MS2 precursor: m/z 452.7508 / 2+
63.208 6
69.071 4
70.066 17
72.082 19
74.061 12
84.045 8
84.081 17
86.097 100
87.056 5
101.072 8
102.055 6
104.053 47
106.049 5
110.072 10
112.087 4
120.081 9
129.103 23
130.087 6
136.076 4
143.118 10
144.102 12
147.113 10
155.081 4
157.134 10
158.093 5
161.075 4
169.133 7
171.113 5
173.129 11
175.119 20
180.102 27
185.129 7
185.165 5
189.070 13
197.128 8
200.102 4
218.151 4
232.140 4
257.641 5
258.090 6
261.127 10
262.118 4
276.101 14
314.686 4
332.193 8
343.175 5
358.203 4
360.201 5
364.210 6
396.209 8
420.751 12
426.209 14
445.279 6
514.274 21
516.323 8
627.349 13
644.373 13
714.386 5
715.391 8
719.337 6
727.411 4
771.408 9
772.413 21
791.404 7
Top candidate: IM(+15.99)QAINAK
Estimated probability: 99%
Modifications: oxidation on M2; Molecular formula: C38H69N11O12S; Calculated monoisotopic mass: 903.4848 Da; Precursor mass error: +2.5 ppm; Observed mass: 903.487 Da; Stretches of unproven order: Q3-A4
Interpreted peaks:
  84.045 Imm-Q-NH3
  84.081 Imm-K-NH3
  86.097 Imm-L/I
  87.056 Imm-N
  101.072 Imm-Q
  104.053 Imm-M
  129.103 y1-H2O
  130.087 y1-NH3
  147.113 y1
  197.128 b2-CH4SO
  218.151 y2
  261.127 b2
  332.193 y3
  364.210 y7-CH4SO++
  396.209 y7++
  420.751 parent-CH4SO++
  445.279 y4
  627.349 y6-NH3
  644.373 y6
  727.411 y7-CH4SO
  791.404 y7

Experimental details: Protease: trypsin. Spectra were recorded on Q Exactive using HCD fragmentation.